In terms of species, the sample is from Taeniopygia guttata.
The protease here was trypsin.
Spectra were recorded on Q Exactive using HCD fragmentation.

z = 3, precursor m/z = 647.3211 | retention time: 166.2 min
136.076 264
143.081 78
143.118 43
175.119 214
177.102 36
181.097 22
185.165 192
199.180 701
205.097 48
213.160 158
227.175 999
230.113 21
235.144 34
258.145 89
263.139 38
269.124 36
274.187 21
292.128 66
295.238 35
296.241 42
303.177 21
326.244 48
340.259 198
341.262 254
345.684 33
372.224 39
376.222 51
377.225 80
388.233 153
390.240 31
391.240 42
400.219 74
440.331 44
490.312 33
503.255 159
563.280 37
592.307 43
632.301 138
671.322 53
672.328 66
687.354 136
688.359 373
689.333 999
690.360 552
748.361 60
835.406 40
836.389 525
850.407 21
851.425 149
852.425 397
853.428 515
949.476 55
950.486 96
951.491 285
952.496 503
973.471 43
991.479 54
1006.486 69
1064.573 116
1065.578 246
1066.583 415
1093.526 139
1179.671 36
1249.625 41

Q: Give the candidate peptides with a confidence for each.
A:
  AASGLYQGVSGLFGEDNVR (confidence 0.99)

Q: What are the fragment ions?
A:
136.076: immonium Y
143.081: b2
175.119: y1
230.113: b3
258.145: int SGL
269.124: b4-H2O
274.187: y2
372.224: a5
388.233: y3
400.219: b5
503.255: y4
563.280: b6
632.301: y5
748.361: b8
836.389: y7
949.476: y8
973.471: b11-H2O
991.479: b11
1006.486: y9
1093.526: y10
1249.625: y12